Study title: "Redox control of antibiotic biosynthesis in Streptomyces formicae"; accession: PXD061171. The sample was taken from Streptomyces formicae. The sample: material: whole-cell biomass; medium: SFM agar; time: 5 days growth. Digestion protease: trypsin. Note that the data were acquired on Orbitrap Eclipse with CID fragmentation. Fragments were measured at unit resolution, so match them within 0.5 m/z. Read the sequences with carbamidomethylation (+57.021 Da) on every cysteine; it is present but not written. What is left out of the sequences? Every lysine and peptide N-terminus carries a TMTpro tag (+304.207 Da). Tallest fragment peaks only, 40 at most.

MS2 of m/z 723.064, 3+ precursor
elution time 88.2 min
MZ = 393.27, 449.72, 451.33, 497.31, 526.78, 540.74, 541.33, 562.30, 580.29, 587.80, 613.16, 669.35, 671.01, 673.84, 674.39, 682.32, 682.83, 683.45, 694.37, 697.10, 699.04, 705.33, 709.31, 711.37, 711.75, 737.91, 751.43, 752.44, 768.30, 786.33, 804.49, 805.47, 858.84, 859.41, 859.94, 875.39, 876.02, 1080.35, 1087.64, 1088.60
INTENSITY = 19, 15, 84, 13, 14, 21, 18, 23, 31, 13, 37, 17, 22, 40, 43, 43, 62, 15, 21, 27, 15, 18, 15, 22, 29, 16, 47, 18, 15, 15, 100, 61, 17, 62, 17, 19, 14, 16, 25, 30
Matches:
1. VITWPWSGGQGNEK [0.99]
Mods: only the fixed ones; Bonds covered: 7 of 13
Fragment matches:
- y1, 451.33
- y7++, 497.31
- y8++, 540.74
- y2, 580.29
- b7++, 587.80
- y10++, 682.83
- y3, 694.37
- y4, 751.43
- y4 13C, 752.44
- b4, 804.49
- b4 13C, 805.47
- b13++, 859.41
- b6, 1087.64